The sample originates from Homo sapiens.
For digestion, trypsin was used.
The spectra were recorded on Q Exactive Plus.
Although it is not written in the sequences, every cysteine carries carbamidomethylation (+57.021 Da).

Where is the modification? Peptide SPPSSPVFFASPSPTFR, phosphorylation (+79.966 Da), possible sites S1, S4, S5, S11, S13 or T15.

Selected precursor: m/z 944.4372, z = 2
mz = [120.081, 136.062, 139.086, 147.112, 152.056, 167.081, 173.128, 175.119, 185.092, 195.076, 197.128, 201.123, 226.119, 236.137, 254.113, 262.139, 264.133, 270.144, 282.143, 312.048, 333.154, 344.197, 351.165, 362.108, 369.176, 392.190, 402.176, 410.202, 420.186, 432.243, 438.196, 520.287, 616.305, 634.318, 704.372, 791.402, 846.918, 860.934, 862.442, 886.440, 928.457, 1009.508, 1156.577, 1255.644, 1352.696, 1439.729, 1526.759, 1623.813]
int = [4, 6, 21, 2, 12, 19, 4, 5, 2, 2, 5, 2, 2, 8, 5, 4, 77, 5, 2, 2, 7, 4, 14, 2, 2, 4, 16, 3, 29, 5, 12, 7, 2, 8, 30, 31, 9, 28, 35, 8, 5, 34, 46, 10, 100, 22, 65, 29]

With the modification at S1, the peptide reads S[+79.9663]PPSSPVFFASPSPTFR. Ion(s) y16^2+ at 860.934, y14 at 1526.759 and y15 at 1623.813: match for S1, no match for S4. There is a fit between y16^2+ at 860.934, y14 at 1526.759 and y15 at 1623.813 and S1, and none between y16^2+ at 860.934, y14 at 1526.759 and y15 at 1623.813 and S5. On the basis of y10 at 1156.577, y12 at 1352.696 and y14 at 1526.759, the site that fits is S1, not S11.

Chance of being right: 99%
Assigned peaks: imm(F) at 120.08, b2-H3PO4 at 167.08, y1 at 175.12, internal PS at 185.09, internal PV at 197.13, b3-H3PO4 at 264.13, internal PPS at 282.14, internal PVF at 344.20, b4-H3PO4 at 351.17, b3 at 362.11, internal PPSS at 369.18, b5-H3PO4 at 438.20, y4 at 520.29, b7-H3PO4 at 634.32, y6 at 704.37, y7 at 791.40, y16^2+ at 860.93, y8 at 862.44, b9-H3PO4 at 928.46, y9 at 1009.51, y10 at 1156.58, y11 at 1255.64, y12 at 1352.70, y13 at 1439.73, y14 at 1526.76, y15 at 1623.81